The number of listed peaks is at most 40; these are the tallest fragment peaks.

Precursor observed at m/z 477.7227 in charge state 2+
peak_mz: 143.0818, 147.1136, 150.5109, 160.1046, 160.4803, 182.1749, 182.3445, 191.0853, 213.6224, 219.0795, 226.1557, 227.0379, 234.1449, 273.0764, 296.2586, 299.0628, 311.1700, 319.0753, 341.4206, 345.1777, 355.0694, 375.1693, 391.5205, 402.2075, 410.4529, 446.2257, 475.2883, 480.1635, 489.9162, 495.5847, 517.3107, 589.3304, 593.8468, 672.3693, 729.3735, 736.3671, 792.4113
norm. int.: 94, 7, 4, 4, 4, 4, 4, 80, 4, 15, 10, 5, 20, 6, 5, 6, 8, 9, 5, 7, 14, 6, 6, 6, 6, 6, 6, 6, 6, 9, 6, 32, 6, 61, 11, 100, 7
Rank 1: SMM[Oxidation]NLQSK
Match probability: 99%
Close rivals: -
Modifications: oxidation on M3; Molecular formula: C37H67N11O14S2; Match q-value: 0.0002; Species: Mus musculus; Order not fixed by the main ion series: S1-M2, L5-Q6
Peak identities:
y1: 147.1136
y2: 234.1449
y4: 475.2883
y5: 589.3304
y6: 736.3671
b2: 219.0795
b4: 480.1635
y3-NH3: 345.1777
y6-CH4SO: 672.3693
a2: 191.0853
int M[Oxidation]NL: 375.1693

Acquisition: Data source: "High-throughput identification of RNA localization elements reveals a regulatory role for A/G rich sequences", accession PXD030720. The specimen is from Mus musculus. Sample conditions: material: RNA pull-down eluate from differentiated neuronal cell lysate; extract: desthiobiotinylated RNA affinity purification. Enzyme: trypsin. Spectra were acquired on Q Exactive HF. Where isotope peaks gave a fragment's charge, it was converted to its singly charged m/z.